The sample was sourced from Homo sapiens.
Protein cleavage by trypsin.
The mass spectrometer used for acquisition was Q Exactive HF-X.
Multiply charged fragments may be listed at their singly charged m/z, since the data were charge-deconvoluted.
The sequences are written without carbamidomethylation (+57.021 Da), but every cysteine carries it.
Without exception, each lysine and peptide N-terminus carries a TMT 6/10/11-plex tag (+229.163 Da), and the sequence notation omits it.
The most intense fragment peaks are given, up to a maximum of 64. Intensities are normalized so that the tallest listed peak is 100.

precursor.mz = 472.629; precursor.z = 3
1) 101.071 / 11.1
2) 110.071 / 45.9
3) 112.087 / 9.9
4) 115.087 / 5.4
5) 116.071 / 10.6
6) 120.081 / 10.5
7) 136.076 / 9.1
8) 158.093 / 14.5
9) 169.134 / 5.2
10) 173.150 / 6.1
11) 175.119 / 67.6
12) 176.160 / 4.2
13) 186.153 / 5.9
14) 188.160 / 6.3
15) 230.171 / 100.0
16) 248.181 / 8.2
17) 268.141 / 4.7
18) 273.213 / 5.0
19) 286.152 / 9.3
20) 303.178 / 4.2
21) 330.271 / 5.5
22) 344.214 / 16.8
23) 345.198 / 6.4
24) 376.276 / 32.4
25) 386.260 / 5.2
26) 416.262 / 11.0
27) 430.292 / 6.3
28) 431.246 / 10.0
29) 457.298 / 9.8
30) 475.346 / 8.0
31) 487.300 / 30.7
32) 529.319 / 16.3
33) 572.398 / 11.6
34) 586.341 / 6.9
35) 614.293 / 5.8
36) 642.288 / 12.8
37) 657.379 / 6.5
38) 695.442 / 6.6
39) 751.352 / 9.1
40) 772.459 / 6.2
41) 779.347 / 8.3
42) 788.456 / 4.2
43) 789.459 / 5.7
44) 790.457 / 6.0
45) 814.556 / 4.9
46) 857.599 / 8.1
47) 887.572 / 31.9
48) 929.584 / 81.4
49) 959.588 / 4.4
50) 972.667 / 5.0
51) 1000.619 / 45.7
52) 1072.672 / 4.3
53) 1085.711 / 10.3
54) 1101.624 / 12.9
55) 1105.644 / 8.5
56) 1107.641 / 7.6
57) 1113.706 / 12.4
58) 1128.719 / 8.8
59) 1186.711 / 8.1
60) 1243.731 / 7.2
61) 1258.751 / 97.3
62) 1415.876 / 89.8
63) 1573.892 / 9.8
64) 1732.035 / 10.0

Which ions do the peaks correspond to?
imm(Q) at 101.07 | imm(R-NH3) at 112.09 | y(1)-NH3 at 158.09 | y(1) at 175.12 | cleaved tag at 230.17 | y(2)-NH3 at 286.15 | y(2) at 303.18 | b(1) at 344.21 | y(3) at 416.26 | b(2) at 457.30 | y(4) at 487.30 | b(3) at 814.56 | b(4) at 929.58 | y(6) at 959.59 | b(5) at 1000.62 | y(7) at 1072.67 | a(6) at 1085.71 | b(6) at 1113.71 | precursor at 1415.88

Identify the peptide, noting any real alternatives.
1. NLKDAIQR (confident, 99%)

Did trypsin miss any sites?
1, located after K3.

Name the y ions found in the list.
y1, y2, y3, y4, y6 and y7.

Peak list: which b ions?
b1, b2, b3, b4, b5 and b6.

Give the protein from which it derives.
Dystonin (DST, Q03001), residues 823 to 830.